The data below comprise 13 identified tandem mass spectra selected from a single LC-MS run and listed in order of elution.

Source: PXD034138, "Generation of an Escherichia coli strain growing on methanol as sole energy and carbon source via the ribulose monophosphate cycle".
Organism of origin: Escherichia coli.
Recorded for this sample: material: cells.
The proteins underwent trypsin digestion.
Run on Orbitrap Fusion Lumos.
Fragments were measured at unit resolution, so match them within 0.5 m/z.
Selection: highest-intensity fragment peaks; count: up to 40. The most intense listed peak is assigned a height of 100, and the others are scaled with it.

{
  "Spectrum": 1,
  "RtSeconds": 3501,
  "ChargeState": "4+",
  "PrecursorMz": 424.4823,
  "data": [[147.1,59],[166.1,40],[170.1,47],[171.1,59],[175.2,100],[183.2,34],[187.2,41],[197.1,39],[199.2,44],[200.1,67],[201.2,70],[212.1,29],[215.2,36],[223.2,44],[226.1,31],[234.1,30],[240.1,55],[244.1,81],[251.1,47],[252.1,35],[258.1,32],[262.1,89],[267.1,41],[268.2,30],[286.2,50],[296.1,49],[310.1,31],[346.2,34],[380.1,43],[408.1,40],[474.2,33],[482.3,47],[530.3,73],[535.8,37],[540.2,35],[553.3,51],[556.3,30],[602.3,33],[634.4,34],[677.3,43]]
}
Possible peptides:
* LGDLLIHEGSAKDAQK, good
Modified residues: none
From protein: Constitutive ornithine decarboxylase (speC, P21169)
Location: 158-173
Fragment annotation: 147.1: y1; 171.1: b2; 258.1: a3; 286.2: b3; 346.2: y3; 535.8: y10 2+

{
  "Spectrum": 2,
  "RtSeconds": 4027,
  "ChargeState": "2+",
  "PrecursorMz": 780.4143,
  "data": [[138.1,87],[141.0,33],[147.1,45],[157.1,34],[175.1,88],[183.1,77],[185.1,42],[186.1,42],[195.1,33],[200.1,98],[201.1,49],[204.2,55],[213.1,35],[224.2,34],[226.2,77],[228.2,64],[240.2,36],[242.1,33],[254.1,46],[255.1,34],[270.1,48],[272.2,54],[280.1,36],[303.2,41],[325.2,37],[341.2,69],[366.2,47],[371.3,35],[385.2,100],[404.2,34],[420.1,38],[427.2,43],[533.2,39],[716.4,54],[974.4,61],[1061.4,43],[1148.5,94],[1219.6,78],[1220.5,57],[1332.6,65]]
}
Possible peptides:
* VKIASSGLC[Carbamidomethyl]GSDLPR, firm
Modified residues: carbamidomethylation on C9
From protein: Galactitol 1-phosphate 5-dehydrogenase (gatD, P0A9S4)
Location: 30-44
Fragment annotation: 157.1: y1-H2O; 175.1: y1; 200.1: a2; 228.2: b2; 254.1: y2-H2O; 272.2: y2; 341.2: b3; 385.2: y3; 974.4: y9; 1061.4: y10; 1148.5: y11; 1219.6: y12; 1220.5: y12 M+1; 1332.6: y13

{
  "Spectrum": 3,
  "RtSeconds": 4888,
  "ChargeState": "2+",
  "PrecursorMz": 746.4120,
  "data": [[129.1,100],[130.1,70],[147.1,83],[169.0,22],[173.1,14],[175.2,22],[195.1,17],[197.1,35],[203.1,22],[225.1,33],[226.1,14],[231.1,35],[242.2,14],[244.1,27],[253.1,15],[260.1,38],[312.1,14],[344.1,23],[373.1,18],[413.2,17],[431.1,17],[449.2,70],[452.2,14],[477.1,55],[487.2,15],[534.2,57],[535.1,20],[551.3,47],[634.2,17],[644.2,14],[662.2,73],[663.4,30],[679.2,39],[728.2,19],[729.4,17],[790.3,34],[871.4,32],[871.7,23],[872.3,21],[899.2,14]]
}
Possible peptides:
* [Gln->pyro-Glu]-QLDHGQKVTELLK, firm
Modified residues: cyclisation to pyroglutamate on the N-terminus
From protein: ATP synthase subunit alpha (atpA, P0ABB2)
Location: 420-432
Fragment annotation: 129.1: y1-H2O; 147.1: y1; 197.1: a2; 225.1: b2; 242.2: y2-H2O; 260.1: y2; 312.1: a3; 373.1: y3; 449.2: a4; 477.1: b4; 534.2: b5; 535.1: b5 M+1; 634.2: a6 or y11 2+; 644.2: b6-H2O; 662.2: b6; 663.4: b6 M+1; 790.3: b7

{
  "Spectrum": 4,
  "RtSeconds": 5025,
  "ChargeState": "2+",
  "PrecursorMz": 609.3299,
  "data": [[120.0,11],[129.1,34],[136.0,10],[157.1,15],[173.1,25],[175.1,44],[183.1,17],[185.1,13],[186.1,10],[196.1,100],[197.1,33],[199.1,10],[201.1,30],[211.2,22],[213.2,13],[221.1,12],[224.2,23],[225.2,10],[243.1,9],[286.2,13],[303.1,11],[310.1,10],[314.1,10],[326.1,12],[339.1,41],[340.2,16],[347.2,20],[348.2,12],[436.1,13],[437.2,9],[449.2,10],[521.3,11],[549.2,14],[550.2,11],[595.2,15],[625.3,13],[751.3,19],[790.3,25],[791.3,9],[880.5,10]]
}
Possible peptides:
* [Gln->pyro-Glu]-QILEGVEYKR, firm
Modified residues: cyclisation to pyroglutamate on the N-terminus
From protein: HTH-type transcriptional regulator KdgR (kdgR, P76268)
Location: 162-171
Fragment annotation: 136.0: immonium Y; 157.1: y1-H2O; 175.1: y1; 286.2: y2-NH3; 303.1: y2; 310.1: a3; 449.2: b4-H2O or y3-NH3; 595.2: y4; 751.3: y6; 880.5: y7

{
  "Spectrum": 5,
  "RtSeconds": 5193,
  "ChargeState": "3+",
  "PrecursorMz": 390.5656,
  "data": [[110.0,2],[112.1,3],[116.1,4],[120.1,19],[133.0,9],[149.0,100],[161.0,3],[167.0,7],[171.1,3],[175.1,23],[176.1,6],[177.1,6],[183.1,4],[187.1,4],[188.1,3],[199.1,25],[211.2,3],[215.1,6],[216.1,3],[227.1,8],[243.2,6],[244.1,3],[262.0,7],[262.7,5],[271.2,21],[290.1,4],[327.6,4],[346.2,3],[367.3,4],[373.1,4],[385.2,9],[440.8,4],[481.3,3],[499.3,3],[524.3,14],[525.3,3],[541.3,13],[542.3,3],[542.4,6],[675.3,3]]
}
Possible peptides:
* C[Carbamidomethyl]ELLIPIRR, firm
Modified residues: carbamidomethylation on C1
From protein: Right origin-binding protein (rob, P0ACI1)
Location: 281-289
Fragment annotation: 133.0: a1; 175.1: y1; 271.2: y4 2+; 290.1: b2; 440.8: y7 2+; 524.3: y4-NH3; 525.3: y4-NH3 M+1; 541.3: y4; 542.3: y4 M+1

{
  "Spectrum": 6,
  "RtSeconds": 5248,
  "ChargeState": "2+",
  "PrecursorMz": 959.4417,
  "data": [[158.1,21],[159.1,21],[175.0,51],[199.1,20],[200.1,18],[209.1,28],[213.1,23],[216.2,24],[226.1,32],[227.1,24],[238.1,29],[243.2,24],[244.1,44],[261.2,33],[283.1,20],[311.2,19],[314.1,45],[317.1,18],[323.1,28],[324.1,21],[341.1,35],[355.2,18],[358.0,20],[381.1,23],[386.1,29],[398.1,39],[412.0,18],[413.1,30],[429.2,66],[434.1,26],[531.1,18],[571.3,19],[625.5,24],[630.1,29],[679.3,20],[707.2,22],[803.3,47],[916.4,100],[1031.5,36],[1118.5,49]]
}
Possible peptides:
* [Gln->pyro-Glu]-QAMEDNKSDIGWGSQIR, good
Modified residues: cyclisation to pyroglutamate on the N-terminus
From protein: Peptide chain release factor 2 (prfB, P66024)
Location: 308-324
Fragment annotation: 158.1: y1-NH3; 175.0: y1; 314.1: b3; 398.1: y3-H2O; 803.3: y7; 916.4: y8; 1031.5: y9; 1118.5: y10

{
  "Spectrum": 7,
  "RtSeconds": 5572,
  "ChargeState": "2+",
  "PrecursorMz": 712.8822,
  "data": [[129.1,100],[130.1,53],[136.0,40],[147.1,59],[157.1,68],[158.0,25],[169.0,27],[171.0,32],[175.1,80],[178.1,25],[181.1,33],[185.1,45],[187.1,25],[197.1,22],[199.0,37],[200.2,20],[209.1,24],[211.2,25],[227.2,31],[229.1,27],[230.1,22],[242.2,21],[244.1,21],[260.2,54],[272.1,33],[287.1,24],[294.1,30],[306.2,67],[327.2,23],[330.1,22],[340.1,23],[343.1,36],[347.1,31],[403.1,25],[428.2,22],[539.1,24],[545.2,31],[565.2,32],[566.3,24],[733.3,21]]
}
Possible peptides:
* LDNLHVAMVGDLK, good
Modified residues: none
From protein: Aspartate carbamoyltransferase catalytic subunit (pyrB, P0A788)
Location: 153-165
Fragment annotation: 129.1: y1-H2O; 147.1: y1; 211.2: b2-H2O; 229.1: b2; 242.2: y2-H2O; 260.2: y2; 343.1: b3; 428.2: a4; 733.3: y7

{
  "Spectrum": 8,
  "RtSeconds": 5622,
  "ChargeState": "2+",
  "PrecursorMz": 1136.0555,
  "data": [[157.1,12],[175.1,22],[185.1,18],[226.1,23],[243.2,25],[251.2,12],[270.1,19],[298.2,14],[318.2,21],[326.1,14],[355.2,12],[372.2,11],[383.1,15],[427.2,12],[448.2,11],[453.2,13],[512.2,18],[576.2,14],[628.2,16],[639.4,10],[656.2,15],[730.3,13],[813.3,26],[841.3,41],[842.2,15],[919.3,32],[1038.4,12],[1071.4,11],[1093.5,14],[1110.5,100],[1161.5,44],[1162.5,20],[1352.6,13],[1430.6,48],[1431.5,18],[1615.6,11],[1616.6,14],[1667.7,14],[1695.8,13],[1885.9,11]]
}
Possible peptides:
* ALERGEGQPGDIETLEQLC[Carbamidomethyl]R, good
Modified residues: carbamidomethylation on C19
From protein: NADH-quinone oxidoreductase subunit F (nuoF, P31979)
Location: 370-389
Fragment annotation: 157.1: a2; 175.1: y1; 185.1: b2; 448.2: y3; 453.2: b4-NH3; 576.2: y4; 628.2: a6; 656.2: b6; 813.3: a8; 841.3: b8; 842.2: b8 M+1; 919.3: y7; 1093.5: b11-NH3; 1110.5: b11; 1161.5: y9; 1162.5: y9 M+1; 1352.6: b13; 1430.6: y12; 1431.5: y12 M+1; 1615.6: y14; 1667.7: a16; 1695.8: b16

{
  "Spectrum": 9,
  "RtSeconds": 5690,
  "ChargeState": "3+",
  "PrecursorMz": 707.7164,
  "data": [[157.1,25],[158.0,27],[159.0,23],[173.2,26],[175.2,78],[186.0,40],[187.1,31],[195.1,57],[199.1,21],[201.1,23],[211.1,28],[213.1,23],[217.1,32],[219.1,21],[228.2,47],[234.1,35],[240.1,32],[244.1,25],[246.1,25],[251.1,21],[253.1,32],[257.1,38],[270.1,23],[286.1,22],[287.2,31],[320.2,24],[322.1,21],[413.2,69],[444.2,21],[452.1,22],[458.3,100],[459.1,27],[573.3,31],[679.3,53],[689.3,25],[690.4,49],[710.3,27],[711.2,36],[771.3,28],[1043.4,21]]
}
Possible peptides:
* GQKVTIHGWAYGIHDGLLR, firm
Modified residues: none
From protein: Carbonic anhydrase 2 (can, P61517)
Location: 171-189
Fragment annotation: 157.1: y1-H2O; 158.0: a2 or y1-NH3; 159.0: immonium W; 175.2: y1; 186.0: b2; 201.1: y3 2+; 270.1: y2-H2O; 286.1: a3; 287.2: y5 2+; 413.2: b4; 458.3: y4; 459.1: y4 M+1; 573.3: y5; 679.3: y12 2+; 710.3: y6; 1043.4: y9

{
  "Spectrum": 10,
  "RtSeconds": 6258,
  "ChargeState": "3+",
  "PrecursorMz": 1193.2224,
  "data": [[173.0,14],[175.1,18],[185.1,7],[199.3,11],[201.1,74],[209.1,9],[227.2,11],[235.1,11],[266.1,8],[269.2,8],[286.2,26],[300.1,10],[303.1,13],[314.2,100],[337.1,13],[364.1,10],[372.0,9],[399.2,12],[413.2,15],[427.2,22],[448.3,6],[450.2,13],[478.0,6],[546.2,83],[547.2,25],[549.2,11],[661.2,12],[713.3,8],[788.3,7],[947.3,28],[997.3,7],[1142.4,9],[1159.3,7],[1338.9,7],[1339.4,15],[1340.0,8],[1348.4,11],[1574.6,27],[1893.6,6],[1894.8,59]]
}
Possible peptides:
* AEIIVYPDAGHAFNADYRPSYHAASAEDGWQR, good
Modified residues: none
From protein: Putative carboxymethylenebutenolidase (ysgA, Q8X8L4)
Location: 226-257
Fragment annotation: 173.0: a2; 175.1: y1; 201.1: b2; 286.2: a3; 303.1: y2; 314.2: b3; 399.2: a4; 427.2: b4; 546.2: y4; 547.2: y4 M+1; 661.2: y5; 788.3: y14 2+; 947.3: y16 2+; 1339.4: y24 2+; 1574.6: y14; 1893.6: y16

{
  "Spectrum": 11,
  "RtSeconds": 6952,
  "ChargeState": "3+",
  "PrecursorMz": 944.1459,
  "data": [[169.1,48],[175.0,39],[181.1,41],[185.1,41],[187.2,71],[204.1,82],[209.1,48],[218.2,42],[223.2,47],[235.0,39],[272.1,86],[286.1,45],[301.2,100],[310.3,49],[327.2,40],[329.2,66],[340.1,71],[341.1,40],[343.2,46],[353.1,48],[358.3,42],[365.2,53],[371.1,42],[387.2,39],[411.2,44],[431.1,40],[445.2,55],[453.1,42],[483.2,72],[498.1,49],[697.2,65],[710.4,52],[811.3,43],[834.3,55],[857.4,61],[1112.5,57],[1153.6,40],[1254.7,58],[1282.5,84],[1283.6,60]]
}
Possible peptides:
* RVVAVTAC[Carbamidomethyl]PTGVAHTFMAAEAIETEAK, good
Modified residues: carbamidomethylation on C8
From protein: PTS system fructose-specific EIIB'BC component (fruA, P20966)
Location: 105-131
Fragment annotation: 218.2: y2; 327.2: a3; 697.2: b7; 710.4: b14 2+; 834.3: b16 2+; 857.4: b8; 1112.5: b11; 1153.6: y22 2+; 1282.5: b13; 1283.6: b13 M+1

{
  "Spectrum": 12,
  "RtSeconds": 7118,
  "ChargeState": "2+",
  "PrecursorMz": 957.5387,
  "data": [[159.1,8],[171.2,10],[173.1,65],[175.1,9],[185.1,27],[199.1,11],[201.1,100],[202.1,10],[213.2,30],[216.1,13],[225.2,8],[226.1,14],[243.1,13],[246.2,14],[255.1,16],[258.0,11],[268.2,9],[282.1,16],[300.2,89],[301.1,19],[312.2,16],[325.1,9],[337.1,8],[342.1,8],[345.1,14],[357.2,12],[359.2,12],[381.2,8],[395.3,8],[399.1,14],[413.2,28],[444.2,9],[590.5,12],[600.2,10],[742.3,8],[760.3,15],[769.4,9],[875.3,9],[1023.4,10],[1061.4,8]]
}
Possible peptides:
* SLVIVVNKWDGLSQEVK, firm
Modified residues: none
From protein: GTPase Der (der, P0A6P6)
Location: 315-331
Fragment annotation: 159.1: immonium W; 173.1: a2; 201.1: b2; 246.2: y2; 282.1: b3-H2O; 300.2: b3; 357.2: y3-H2O; 395.3: b4-H2O; 413.2: b4; 760.3: y7; 875.3: y8; 1061.4: y9

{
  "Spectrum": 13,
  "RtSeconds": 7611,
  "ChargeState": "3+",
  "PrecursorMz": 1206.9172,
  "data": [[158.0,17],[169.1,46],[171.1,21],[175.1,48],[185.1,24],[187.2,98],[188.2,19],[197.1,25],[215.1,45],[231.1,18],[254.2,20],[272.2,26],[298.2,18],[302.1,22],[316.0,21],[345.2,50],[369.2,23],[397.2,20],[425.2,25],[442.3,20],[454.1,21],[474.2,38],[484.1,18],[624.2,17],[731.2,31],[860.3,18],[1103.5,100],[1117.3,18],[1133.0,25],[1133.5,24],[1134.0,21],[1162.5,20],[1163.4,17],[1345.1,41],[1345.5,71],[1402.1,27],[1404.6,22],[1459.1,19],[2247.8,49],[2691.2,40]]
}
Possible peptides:
* TITSTEALLPVLDQVREQGYGEDNEEQEEGLR, good
Modified residues: none
From protein: HTH-type transcriptional regulator KdgR (kdgR, P76268)
Location: 176-207
Fragment annotation: 158.0: y1-NH3; 175.1: y1; 187.2: a2; 197.1: b2-H2O; 215.1: b2; 298.2: b3-H2O; 302.1: y5 2+; 316.0: b3; 345.2: y3; 474.2: y4; 731.2: y6; 860.3: y7; 1103.5: y9; 1133.0: y19 2+; 1345.5: y23 2+; 1402.1: y24 2+; 1404.6: y12